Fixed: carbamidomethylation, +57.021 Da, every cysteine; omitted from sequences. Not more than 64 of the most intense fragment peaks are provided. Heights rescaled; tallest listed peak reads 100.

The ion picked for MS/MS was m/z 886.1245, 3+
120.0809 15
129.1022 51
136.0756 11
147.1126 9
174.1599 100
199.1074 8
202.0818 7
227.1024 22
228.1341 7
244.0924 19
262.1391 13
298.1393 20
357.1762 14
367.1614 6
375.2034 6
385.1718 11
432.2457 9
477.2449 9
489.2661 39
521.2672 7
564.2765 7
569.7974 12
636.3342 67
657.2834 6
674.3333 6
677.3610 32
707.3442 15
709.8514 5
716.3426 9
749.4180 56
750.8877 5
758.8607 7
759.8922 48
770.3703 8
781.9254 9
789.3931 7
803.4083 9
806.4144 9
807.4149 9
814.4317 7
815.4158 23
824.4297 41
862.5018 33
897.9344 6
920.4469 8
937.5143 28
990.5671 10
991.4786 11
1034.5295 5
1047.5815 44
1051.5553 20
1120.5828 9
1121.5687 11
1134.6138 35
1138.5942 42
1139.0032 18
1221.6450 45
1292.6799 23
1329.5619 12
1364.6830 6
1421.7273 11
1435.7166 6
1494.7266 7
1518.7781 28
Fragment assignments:
mz,ion
636.3342,y6
749.4180,y7
129.1022,y1-H2O
759.8922,y15++
1221.6450,y12
1047.5815,y10
1138.5942,b10
824.4297,b7
489.2661,y5
1134.6138,y11
862.5018,y8
677.3610,b6
937.5143,b8
1518.7781,y15
1292.6799,y13
227.1024,internal PE
298.1393,internal PEA
1051.5553,b9
120.0809,immonium F
262.1391,y2
569.7974,b10++
385.1718,internal SPEA
136.0756,immonium Y
1421.7273,y14
1121.5687,b10-NH3
990.5671,y9
477.2449,b4
147.1126,y1
432.2457,y4
803.4083,y16++
1120.5828,b10-H2O
806.4144,b7-H2O
199.1074,internal PE-CO
228.1341,internal LN
202.0818,internal NS
564.2765,b5
1364.6830,b12
375.2034,internal FLN
897.9344,b17++
1435.7166,b13
674.3333,b12-NH3++
750.8877,y15-H2O++
709.8514,b13-NH3++
1034.5295,b9-NH3
Best match: KNAYSLFLNSPEASSGQIIFGGIDK
Match probability: 99%
Error: -1.0 ppm | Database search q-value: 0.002 | Measured neutral mass: 2655.352 Da | Peptide ends: one end was not made by the enzyme

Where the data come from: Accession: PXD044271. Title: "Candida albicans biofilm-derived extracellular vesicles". The sample is from Candida albicans. Cleaved with trypsin. Analysis was carried out on Q Exactive HF.